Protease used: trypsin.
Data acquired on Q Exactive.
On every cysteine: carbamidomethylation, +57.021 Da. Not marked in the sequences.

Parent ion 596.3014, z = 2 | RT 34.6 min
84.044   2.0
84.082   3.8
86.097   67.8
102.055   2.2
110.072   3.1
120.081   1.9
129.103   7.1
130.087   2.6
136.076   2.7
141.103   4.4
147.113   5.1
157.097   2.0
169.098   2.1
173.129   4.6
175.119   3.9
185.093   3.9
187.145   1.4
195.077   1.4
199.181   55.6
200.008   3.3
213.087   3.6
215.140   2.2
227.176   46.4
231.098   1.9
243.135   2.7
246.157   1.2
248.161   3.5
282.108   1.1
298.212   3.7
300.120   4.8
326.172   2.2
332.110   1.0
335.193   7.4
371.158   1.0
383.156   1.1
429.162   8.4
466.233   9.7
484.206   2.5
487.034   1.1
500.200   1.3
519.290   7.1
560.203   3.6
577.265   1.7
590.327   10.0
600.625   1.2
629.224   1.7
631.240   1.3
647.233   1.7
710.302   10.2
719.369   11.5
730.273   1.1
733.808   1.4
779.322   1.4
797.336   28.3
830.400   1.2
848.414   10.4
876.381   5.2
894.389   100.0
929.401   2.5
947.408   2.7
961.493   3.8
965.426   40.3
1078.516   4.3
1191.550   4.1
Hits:
* ILAPSDEMSTK (high, 99%)
Modifications: none
Chemical formula: C50H86N12O19S
Bonds covered: 9 of 10
From protein: Transketolase family protein (FUT82_14180, A0AAE6IVD1)
Observed mass: 1190.588 Da
Order not shown by the fragments: D6-E7
Assignments:
ion	m/z
y8	894.389
L/I immonium	86.097
a2	199.181
b2	227.176
y9	965.426
y7	797.336
y6	710.302
y4	466.233
int PSDE	429.162
y3	335.193
y1-18	129.103
y8-18	876.381
y1	147.113
int PSD	300.120
int AP-28	141.103
y10	1078.516
int PS	185.093
K-17 immonium	84.082
b3	298.212
int PSDEM	560.203
y2	248.161
y9-18	947.408
y1-17	130.087
E immonium	102.055
int AP	169.098
int PS-28	157.097
E-18 immonium	84.044
int PSDEMS	647.233
y5-18	577.265
y7-18	779.322
int PSD-18	282.108
int SDE	332.110
int APSD	371.158